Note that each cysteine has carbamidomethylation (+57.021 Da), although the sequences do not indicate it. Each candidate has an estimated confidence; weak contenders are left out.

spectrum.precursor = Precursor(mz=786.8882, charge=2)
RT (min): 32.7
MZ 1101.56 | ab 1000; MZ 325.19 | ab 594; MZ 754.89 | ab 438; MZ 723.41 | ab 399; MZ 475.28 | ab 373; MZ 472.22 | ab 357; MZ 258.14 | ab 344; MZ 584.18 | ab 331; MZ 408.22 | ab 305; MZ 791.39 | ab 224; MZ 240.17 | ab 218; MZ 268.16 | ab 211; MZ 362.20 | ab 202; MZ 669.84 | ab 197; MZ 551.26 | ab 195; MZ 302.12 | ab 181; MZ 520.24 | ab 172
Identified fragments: 240.17 a(2), 258.14 y(2)-NH3, 268.16 b(2), 302.12 PGM[+15.9949] internal, 325.19 b(3), 362.20 y(3), 408.22 b(4)-CH4SO, 472.22 b(4), 475.28 y(4), 551.26 b(5)-H2O, 754.89 p-CH4SO²⁺, 791.39 y(7), 1101.56 y(10)
Rank 1: K[+42.0106]PGM[+15.9949]PNVSNDLSQK
Confidence in the match: probable, 85%
Modified residues: acetylation on K1 and oxidation on M4
Elemental formula: C65H109N19O24S
Monoisotopic mass: 1571.7614 Da
Backbone bonds with an ion: 6 of 13
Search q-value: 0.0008
Protein's organism: Homo sapiens
Order not fixed by the main ion series: K1-P2, P5-V7, S8-D10, S12-K14

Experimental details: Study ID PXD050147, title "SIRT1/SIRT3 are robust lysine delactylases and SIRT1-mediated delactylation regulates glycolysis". The sample under study is from Homo sapiens. Enzymatic digestion was performed using trypsin. For these measurements the instrument was Q Exactive HF and fragmentation was done by HCD.